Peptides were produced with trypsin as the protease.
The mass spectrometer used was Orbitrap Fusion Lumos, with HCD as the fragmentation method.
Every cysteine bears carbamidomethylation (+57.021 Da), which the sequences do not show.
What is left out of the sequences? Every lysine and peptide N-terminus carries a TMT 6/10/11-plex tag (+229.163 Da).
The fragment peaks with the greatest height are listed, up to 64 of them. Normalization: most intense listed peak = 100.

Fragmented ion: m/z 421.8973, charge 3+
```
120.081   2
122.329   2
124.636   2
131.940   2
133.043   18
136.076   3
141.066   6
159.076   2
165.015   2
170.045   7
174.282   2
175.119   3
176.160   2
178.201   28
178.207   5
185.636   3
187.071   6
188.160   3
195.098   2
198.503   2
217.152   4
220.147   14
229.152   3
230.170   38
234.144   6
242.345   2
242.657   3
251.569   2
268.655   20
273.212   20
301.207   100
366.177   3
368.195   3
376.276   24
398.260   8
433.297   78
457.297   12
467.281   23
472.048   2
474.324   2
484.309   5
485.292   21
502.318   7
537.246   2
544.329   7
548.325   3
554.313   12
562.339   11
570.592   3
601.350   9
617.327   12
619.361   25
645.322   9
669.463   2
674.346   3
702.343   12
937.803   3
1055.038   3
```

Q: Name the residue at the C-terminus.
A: K, that is, lysine.

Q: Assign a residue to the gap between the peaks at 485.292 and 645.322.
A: Gap: 160.030 | Match: cysteine (C) with carbamidomethylation | Residue mass: 160.031

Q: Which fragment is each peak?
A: y1 = 376.276, y2 = 433.297, y2++ = 217.152, y3 = 562.339, y4 = 619.361, b1 = 301.207, b2 = 398.260, b3 = 485.292, b4 = 645.322, b5 = 702.343, y3-H2O = 544.329, y4-H2O = 601.350, b3-H2O = 467.281, a1 = 273.212, a3 = 457.297, a4 = 617.327, a5 = 674.346, GE-CO internal = 159.076, GE internal = 187.071, imm. C(cam) = 133.043, cleaved tag = 230.170

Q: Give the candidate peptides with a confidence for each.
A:
1. APSCGEGK 99%

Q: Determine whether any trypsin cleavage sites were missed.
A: No missed sites.

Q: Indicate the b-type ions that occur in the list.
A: b1, b2, b3, b4 and b5.

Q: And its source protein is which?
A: Anamorsin (Ciapin1, Q8WTY4), residues 232 to 239.

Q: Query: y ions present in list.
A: y1, y2, y3 and y4.